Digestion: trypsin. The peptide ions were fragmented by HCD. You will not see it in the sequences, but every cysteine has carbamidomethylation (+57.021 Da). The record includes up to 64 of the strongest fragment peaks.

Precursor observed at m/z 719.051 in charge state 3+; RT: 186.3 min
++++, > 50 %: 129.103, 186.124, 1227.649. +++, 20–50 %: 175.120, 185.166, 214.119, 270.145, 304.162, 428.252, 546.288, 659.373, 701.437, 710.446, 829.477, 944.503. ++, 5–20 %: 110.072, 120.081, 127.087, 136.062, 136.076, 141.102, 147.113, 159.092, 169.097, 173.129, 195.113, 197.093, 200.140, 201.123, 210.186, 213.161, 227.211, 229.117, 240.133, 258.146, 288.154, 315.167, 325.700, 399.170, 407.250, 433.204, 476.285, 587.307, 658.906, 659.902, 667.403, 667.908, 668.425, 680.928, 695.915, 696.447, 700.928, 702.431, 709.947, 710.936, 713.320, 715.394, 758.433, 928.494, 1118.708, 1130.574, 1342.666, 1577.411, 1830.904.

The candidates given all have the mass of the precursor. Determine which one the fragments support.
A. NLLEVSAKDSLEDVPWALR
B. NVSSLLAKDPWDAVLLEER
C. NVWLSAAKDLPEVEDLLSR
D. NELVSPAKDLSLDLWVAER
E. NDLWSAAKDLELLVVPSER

It's B: NVSSLLAKDPWDAVLLEER.

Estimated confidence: 99%
Peaks accounted for:
159.09  imm. W
173.13  int SL-CO
175.12  y1
185.17  int VL-CO
186.12  a2
197.09  b2-NH3
200.14  int AK
201.12  int SL
213.16  int VL
214.12  b2
270.15  int SSL-H2O
288.15  int SSL
304.16  y2
315.17  int AKD
407.25  b8^2
428.25  int LAKD
433.20  y3
546.29  y4
659.37  y5
758.43  y6
829.48  y7
944.50  y8
1130.57  y9
1227.65  y10
1342.67  y11